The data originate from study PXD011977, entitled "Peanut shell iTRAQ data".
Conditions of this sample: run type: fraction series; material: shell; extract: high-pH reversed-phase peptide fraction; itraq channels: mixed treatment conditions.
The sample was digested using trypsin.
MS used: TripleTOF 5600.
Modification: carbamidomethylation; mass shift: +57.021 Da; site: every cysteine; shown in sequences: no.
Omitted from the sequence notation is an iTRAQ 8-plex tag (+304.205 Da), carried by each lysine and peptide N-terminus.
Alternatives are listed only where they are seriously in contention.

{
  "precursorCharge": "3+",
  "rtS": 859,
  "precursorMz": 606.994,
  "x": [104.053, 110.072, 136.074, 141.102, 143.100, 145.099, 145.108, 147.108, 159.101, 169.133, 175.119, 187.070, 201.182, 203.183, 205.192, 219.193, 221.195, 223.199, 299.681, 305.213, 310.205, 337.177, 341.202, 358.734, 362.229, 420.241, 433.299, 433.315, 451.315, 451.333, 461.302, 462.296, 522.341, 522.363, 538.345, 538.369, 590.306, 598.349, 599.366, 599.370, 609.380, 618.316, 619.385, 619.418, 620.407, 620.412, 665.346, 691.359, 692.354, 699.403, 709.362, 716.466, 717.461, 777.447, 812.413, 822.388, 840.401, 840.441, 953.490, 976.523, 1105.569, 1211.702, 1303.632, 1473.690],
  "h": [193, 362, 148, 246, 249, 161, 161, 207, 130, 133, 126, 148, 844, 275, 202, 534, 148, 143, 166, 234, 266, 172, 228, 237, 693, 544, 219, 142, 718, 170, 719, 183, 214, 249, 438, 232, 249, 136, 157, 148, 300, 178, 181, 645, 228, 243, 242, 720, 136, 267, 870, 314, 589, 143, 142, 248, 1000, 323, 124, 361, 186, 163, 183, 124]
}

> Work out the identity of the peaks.
840.401 is b5; 709.362 is b4; 691.359 is b4-18; 451.315 is y1; 420.241 is b1; 538.345 is y2; 609.380 is y3; 590.306 is b3-18; 822.388 is b5-18; 305.213 is tag ion; 104.053 is M immonium; 777.447 is y5-18; 953.490 is b6

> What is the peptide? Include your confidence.
DSTTMIADAASK (confidence 0.99)

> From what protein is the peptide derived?
RuBisCO large subunit-binding protein subunit alpha (Ahy_A03g016918, A0A445E4X3), residues 444 to 455; number of other genes with the same peptide: 1.